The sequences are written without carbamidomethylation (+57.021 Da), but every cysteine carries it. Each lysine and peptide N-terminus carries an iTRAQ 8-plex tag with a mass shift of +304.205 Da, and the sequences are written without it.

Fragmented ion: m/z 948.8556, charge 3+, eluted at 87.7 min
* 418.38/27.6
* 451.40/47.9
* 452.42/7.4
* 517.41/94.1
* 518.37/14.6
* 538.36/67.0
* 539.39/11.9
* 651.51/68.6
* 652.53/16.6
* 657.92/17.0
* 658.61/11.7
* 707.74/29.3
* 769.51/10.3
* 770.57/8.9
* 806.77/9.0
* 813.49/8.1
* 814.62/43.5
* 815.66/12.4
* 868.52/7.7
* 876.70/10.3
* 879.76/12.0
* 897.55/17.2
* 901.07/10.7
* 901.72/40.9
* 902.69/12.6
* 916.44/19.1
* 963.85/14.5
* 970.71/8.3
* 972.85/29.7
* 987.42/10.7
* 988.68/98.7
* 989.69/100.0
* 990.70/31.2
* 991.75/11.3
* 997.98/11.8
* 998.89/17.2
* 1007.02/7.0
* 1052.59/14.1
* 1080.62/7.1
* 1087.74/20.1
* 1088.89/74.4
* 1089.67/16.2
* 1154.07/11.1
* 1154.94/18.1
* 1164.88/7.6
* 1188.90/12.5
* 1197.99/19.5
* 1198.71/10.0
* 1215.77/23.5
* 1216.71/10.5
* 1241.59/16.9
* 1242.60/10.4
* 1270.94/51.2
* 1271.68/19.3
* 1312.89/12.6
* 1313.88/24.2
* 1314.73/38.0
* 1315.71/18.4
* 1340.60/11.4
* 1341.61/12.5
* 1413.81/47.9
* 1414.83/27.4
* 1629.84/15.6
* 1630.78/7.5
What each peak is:
b1 418.38
y1 451.40
y1 M+1 452.42
b2 517.41
b2 M+1 518.37
y2 538.36
y2 M+1 539.39
y3 651.51
y3 M+1 652.53
b10²⁺ or y10-H2O²⁺ 707.74
y12-H2O²⁺ or b12-H2O²⁺ 806.77
y4 814.62
b5 876.70
b13²⁺ 879.76
y5 901.72
y5 M+1 902.69
y6-H2O 970.71
b15²⁺ 972.85
y6 988.68
b6 989.69
b6 M+1 990.70
b16-H2O²⁺ 1007.02
y7 1087.74
b17-H2O²⁺ 1088.89
b18²⁺ 1154.07
y18²⁺ 1164.88
b19-H2O²⁺ 1188.90
b19²⁺ 1197.99
y8-NH3 or b8-NH3 1198.71
y8 or b8 1215.77
b9 1314.73
b9 M+1 1315.71
b10 1413.81
b10 M+1 1414.83
y12 or b12 1629.84
Candidate: LVPDM[Oxidation]IPEVVSEQVSSYLSK (confidence 99%)
Modified residues: oxidation on M5; Calculated monoisotopic mass: 2843.5452 Da; Error: -0.1 ppm; Backbone bonds with an ion: 13 of 19; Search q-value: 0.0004; Precursor neutral mass: 2843.545 Da

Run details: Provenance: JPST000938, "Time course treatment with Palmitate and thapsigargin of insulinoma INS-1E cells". This sample is of Rattus rattus origin. Conditions of this sample: material: INS-1E insulinoma cells; strain: INS-1E. The protease used was trypsin. Instrument used: LTQ Orbitrap Velos. Fragmentation used: CID. MS2 resolution: low (0.5 m/z tolerance).